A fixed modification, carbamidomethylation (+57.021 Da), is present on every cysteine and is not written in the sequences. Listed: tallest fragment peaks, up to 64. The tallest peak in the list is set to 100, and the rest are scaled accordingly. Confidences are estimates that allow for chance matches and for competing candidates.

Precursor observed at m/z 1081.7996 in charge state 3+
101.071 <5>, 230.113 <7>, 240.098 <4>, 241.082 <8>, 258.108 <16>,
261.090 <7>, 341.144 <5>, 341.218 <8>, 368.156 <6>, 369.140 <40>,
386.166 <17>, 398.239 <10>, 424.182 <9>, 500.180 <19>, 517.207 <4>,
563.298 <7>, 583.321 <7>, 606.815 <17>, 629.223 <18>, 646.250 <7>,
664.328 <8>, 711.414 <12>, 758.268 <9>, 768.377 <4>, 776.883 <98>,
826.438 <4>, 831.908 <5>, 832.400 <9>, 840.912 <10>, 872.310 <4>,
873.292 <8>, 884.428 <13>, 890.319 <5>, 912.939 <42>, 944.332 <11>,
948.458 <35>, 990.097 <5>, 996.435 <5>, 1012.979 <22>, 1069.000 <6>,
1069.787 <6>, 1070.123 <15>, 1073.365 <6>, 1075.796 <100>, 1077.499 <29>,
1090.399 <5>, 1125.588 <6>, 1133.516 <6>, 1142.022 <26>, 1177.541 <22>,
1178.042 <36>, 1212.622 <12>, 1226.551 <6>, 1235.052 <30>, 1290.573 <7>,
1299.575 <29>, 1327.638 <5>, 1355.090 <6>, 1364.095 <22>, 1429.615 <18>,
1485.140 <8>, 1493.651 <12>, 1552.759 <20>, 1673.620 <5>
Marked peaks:
341.218 → y3 +PPK
398.239 → y4 +G
583.321 → y6 +GQ
711.414 → y7 +K
826.438 → y8 +D
1125.588 → y11 +GEL
563.298 → y11++
1212.622 → y12 +S
606.815 → y12++
1327.638 → y13 +D
664.328 → y13++
1552.759 → y15 +PQ
776.883 → y15++
840.912 → y16++ +Q
884.428 → y17++ +S
912.939 → y18++ +G
948.458 → y19++ +A
1012.979 → y20++ +E
1077.499 → y21++ +E
1142.022 → y22++ +E
1177.541 → y23++ +A
1235.052 → y24++ +D
1299.575 → y25++ +E
1364.095 → y26++ +E
1429.615 → y27++ +M
1493.651 → y28++ +Q
258.108 → b2 +QE
386.166 → b3 +Q
517.207 → b4 +M
646.250 → b5 +E
890.319 → b7 +ED
1090.399 → b9 +AE
768.377 → y15-NH3++
831.908 → y16-H2O++
832.400 → y16-NH3++
1133.516 → y22-NH3++
1290.573 → y25-H2O++
1355.090 → y26-H2O++
1485.140 → y28-NH3++
240.098 → b2-H2O
241.082 → b2-NH3
368.156 → b3-H2O
369.140 → b3-NH3
500.180 → b4-NH3
629.223 → b5-NH3
758.268 → b6-NH3
872.310 → b7-H2O
873.292 → b7-NH3
944.332 → b8-NH3
1073.365 → b9-NH3
1673.620 → b15-H2O
101.071 → a1
230.113 → a2
1075.796 → prec-H2O+++
261.090 → internal ME
341.144 → internal PQD
1178.042 → y23++ isotope
Top hit: QEQMEEDAEEEAGSQPQDSGELDKGQGPPK (prob. 99%)
PTMs: none | Molecular formula: C130H203N37O58S | Theoretical neutral mass: 3242.3793 Da | Mass error: -0.7 ppm | Share of listed intensity explained: 95% | Bond coverage: 22 of 29

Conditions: Sample conditions: run type: standard. Fragmentation method: HCD. The sample consists of synthetic peptides.